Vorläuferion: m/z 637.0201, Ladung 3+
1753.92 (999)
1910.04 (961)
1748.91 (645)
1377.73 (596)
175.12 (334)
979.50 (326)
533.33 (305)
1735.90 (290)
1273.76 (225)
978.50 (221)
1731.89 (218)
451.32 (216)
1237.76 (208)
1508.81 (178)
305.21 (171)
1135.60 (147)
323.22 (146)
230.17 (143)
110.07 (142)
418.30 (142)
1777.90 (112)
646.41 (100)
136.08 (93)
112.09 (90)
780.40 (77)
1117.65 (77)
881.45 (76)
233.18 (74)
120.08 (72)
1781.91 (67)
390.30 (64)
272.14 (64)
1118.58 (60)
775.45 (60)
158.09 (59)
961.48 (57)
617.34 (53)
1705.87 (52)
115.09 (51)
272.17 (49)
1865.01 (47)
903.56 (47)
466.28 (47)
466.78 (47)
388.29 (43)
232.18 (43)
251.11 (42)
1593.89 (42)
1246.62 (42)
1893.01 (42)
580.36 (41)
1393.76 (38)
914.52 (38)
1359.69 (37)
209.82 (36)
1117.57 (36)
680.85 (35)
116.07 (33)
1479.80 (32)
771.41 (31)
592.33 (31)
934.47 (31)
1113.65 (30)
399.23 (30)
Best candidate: [TMTpro]-LDIERPTYTNLNR (secure, 99%)
Mods: a TMTpro tag on the N-terminus
Elemental formula: C77[13C]7H138N22[15N]2O26
Neutral mass: 1908.038 Da
Assignments: 175.12 y1, 533.33 b2, 978.50 y8, 305.21 whole tag, 418.30 b1, 646.41 b3, 136.08 Y immonium, 112.09 R-NH3 immonium, 780.40 y6, 881.45 y7, 390.30 a1, 272.14 y2-NH3, 775.45 b4, 158.09 y1-NH3, 961.48 y8-NH3, 617.34 y5, 466.28 b5++, 466.78 b5++ isotope, 1246.62 y10-NH3, 1393.76 b9, 914.52 b5-NH3, 1359.69 y11-NH3, 1117.57 y9-NH3, 399.23 int(IER)

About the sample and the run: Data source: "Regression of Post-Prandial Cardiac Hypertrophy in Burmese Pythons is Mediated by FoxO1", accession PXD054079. The sample is from Python bivittatus. Experimental condition: material: heart ventricle tissue; mixed: pooled feeding timepoints (TMT multiplex). Digestion: trypsin. These spectra were measured on Q Exactive HF-X. Charge deconvolution was applied to those fragments whose charge was readable.